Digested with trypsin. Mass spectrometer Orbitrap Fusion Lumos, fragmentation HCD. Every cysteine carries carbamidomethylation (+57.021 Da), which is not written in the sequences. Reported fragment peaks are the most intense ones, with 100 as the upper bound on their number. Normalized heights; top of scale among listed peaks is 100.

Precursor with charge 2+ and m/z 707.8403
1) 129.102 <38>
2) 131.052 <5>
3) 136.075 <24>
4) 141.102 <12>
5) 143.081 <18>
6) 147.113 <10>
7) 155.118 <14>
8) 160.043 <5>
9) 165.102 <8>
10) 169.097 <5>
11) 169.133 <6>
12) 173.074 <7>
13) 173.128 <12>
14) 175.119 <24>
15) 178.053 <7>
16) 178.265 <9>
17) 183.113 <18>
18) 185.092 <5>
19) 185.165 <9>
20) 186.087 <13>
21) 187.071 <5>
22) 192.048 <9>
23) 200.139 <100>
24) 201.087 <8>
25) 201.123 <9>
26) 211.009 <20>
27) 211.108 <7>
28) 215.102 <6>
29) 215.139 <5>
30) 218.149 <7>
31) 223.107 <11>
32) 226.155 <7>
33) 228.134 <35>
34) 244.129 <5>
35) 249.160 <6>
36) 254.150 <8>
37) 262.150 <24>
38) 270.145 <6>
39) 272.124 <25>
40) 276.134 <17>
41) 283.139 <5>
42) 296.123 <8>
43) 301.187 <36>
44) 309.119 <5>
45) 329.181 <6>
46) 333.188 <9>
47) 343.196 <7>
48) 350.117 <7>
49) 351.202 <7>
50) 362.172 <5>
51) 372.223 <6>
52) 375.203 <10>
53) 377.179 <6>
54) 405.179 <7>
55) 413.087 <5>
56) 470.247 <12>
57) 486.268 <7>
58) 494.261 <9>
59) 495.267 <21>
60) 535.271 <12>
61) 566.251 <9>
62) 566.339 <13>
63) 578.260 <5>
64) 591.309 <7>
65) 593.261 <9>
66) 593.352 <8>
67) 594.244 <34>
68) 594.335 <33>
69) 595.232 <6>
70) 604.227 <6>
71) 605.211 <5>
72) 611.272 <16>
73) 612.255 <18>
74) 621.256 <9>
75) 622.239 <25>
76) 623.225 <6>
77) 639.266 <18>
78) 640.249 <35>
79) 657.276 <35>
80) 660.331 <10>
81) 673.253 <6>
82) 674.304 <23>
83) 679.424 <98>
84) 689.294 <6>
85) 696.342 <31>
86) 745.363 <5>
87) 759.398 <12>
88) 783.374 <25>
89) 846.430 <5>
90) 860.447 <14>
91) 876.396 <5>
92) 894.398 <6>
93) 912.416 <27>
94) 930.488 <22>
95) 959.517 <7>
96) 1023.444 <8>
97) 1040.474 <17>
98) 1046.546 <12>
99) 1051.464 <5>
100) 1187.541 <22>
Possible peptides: {"NIFQESPEHASR": 0.99}
PTMs: none
Precursor error: +1.7 ppm
Share of listed intensity explained: 26%
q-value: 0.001
Measured neutral mass: 1413.666 Da
Labelled peaks:
200.139,a(2)
228.134,b(2)
696.342,y(6)
912.416,y(8)
783.374,y(7)
175.119,y(1)
262.150,y(2)
1187.541,y(10)
1040.474,y(9)
470.247,y(4)
375.203,b(3)
333.188,y(3)
1023.444,y(9)-NH3
211.108,b(2)-NH3
405.179,int FQE
894.398,y(8)-H2O